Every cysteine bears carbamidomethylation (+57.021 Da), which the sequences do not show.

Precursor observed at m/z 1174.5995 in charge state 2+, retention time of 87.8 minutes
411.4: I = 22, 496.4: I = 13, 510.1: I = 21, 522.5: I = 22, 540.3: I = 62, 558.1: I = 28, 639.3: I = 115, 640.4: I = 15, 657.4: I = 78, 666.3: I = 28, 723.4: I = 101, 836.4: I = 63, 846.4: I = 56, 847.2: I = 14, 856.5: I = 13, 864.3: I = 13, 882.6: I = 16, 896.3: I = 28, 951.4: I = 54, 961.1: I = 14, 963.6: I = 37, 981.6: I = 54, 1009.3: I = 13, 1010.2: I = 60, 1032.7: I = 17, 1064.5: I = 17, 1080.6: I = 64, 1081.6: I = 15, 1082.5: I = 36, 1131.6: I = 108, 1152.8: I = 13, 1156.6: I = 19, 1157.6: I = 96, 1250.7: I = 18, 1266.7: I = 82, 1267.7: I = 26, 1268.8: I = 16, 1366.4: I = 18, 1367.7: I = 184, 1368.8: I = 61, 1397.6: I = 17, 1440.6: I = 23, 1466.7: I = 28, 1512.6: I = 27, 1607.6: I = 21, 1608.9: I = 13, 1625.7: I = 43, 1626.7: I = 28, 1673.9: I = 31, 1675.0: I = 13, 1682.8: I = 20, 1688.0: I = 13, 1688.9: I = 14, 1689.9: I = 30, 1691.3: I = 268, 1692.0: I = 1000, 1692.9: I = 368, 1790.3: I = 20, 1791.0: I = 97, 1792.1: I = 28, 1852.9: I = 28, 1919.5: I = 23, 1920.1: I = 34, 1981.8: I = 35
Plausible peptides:
1. ETVVEVPQVTWEDIGGLEDVK(+6) (confidence 99%)
Chemical formula: C98[13C]6H164N24O37
Calculated mass: 2347.1891 Da
Precursor mass error: -2.0 ppm
Share of listed intensity explained: 78%
Cleavages seen: 14 of 20
Neutral mass: 2347.184 Da
Fragment annotation:
411.4: I = 22 [b4-H2O], 496.4: I = 13 [y4], 510.1: I = 21 [unassigned], 522.5: I = 22 [unassigned], 540.3: I = 62 [b5-H2O], 558.1: I = 28 [b5], 639.3: I = 115 [b6-H2O], 640.4: I = 15 [b6-H2O M+1], 657.4: I = 78 [b6], 666.3: I = 28 [y6], 723.4: I = 101 [y7], 836.4: I = 63 [y8], 846.4: I = 56 [y15++], 847.2: I = 14 [unassigned], 856.5: I = 13 [unassigned], 864.3: I = 13 [unassigned], 882.6: I = 16 [unassigned], 896.3: I = 28 [y16++], 951.4: I = 54 [y9], 961.1: I = 14 [unassigned], 963.6: I = 37 [b9-H2O], 981.6: I = 54 [b9], 1009.3: I = 13 [unassigned], 1010.2: I = 60 [y18++], 1032.7: I = 17 [unassigned], 1064.5: I = 17 [unassigned], 1080.6: I = 64 [y10], 1081.6: I = 15 [y10 M+1], 1082.5: I = 36 [b10], 1131.6: I = 108 [unassigned], 1152.8: I = 13 [unassigned], 1156.6: I = 19 [unassigned], 1157.6: I = 96 [unassigned], 1250.7: I = 18 [unassigned], 1266.7: I = 82 [y11], 1267.7: I = 26 [y11 M+1], 1268.8: I = 16 [unassigned], 1366.4: I = 18 [unassigned], 1367.7: I = 184 [y12], 1368.8: I = 61 [y12 M+1], 1397.6: I = 17 [unassigned], 1440.6: I = 23 [unassigned], 1466.7: I = 28 [y13], 1512.6: I = 27 [b13], 1607.6: I = 21 [b14-H2O], 1608.9: I = 13 [unassigned], 1625.7: I = 43 [b14], 1626.7: I = 28 [b14 M+1], 1673.9: I = 31 [y15-H2O], 1675.0: I = 13 [y15-H2O M+1], 1682.8: I = 20 [unassigned], 1688.0: I = 13 [unassigned], 1688.9: I = 14 [unassigned], 1689.9: I = 30 [unassigned], 1691.3: I = 268 [unassigned], 1692.0: I = 1000 [y15], 1692.9: I = 368 [y15 M+1], 1790.3: I = 20 [unassigned], 1791.0: I = 97 [y16], 1792.1: I = 28 [y16 M+1], 1852.9: I = 28 [b17], 1919.5: I = 23 [unassigned], 1920.1: I = 34 [y17], 1981.8: I = 35 [b18]

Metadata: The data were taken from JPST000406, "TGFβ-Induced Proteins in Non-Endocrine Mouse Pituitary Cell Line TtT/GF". organism=Mus musculus. Recorded for this sample: strain: TtT/GF; material: cultured cells; silac mix: vehicle (light) and TGFβ (heavy); fraction: fraction 1. Digest: trypsin. Instrument | LTQ Orbitrap. MS2 resolution: low (0.5 m/z tolerance).